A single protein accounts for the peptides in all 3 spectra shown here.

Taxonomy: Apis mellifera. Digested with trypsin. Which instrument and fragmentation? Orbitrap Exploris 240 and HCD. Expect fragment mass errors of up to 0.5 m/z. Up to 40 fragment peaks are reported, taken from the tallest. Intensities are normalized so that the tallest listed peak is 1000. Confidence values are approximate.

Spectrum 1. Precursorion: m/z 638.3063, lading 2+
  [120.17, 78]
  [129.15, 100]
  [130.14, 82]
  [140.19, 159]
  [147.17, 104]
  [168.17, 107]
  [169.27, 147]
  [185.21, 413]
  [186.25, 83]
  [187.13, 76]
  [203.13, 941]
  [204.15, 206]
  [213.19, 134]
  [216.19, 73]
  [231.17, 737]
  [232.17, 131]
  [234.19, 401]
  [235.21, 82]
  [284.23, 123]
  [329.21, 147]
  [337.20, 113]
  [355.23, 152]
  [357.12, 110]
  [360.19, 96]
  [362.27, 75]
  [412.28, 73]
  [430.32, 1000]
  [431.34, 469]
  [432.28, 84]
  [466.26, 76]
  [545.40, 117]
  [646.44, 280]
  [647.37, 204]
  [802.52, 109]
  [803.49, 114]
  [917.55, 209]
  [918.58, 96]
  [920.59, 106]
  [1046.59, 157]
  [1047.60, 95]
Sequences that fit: {"TEENGVTDPVSK": "confident, 99%"}
Annotated peaks:
| m/z | ion |
|---|---|
| 430.32 | y4 |
| 203.13 | a2 |
| 231.17 | b2 |
| 234.19 | y2 |
| 646.44 | y6 |
| 213.19 | b2-H2O |
| 545.40 | y5 |
| 802.52 | y8 |
| 147.17 | y1 |
| 129.15 | y1-H2O |
| 360.19 | b3 |
| 412.28 | y4-H2O |
| 216.19 | y2-H2O |

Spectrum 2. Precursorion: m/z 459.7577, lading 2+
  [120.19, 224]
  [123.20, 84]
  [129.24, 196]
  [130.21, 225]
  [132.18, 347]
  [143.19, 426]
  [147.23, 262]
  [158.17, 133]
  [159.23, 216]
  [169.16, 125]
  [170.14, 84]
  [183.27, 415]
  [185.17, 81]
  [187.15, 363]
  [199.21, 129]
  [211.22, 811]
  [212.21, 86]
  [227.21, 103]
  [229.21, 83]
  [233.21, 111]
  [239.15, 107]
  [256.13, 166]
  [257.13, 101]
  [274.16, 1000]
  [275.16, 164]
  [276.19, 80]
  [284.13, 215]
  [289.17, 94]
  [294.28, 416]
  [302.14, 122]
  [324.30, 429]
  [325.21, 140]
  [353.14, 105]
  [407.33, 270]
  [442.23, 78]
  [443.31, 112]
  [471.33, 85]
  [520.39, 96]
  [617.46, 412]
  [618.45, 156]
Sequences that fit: {"DWPLLFK": "confident, 99%"}
Annotated peaks:
| m/z | ion |
|---|---|
| 274.16 | a2 |
| 294.28 | y2 |
| 617.46 | y5 |
| 407.33 | y3 |
| 147.23 | y1 |
| 120.19 | immonium F |
| 159.23 | immonium W |
| 284.13 | b2-H2O |
| 129.24 | y1-H2O |
| 618.45 | y5 isotope |
| 302.14 | b2 |
| 520.39 | y4 |

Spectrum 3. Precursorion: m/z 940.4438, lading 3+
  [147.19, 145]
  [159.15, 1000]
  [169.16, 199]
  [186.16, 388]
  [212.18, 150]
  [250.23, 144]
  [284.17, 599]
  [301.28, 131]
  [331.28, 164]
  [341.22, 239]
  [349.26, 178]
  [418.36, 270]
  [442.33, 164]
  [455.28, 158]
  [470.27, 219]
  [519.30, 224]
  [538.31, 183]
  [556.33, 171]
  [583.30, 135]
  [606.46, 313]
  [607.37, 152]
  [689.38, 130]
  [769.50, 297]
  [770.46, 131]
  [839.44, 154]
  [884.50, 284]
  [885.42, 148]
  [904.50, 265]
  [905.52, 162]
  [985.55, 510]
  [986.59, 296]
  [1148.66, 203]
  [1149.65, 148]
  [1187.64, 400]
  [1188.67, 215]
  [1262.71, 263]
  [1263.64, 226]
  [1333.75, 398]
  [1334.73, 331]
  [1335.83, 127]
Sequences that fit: {"YGKPNENTPADWLANYTDYSTSAIK": "confident, 99%"}
Annotated peaks:
| m/z | ion |
|---|---|
| 159.15 | immonium W |
| 985.55 | y9 |
| 1187.64 | b11 or y21 2+ |
| 1333.75 | y12 |
| 1334.73 | y12 isotope |
| 606.46 | y6 |
| 769.50 | y7 |
| 986.59 | y9 isotope |
| 884.50 | y8 |
| 418.36 | y4 |
| 904.50 | b8 |
| 1262.71 | y11 |
| 1263.64 | y11 isotope |
| 519.30 | y5 |
| 1148.66 | y10 |
| 349.26 | b3 |
| 331.28 | y3 |
| 905.52 | b8 isotope |
| 607.37 | y6 isotope |
| 1149.65 | y10 isotope |
| 885.42 | y8 isotope |
| 147.19 | y1 |
| 770.46 | y7 isotope |
| 689.38 | b6 |

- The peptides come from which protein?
  H/ACA ribonucleoprotein complex subunit 4 (LOC413805, A0A7M7H2M4).

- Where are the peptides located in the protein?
  DWPLLFK (40-46), YGKPNENTPADWLANYTDYSTSAIK (390-414), TEENGVTDPVSK (415-426).

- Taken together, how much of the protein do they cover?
  They cover 9% of the protein, 44 of its 517 residues.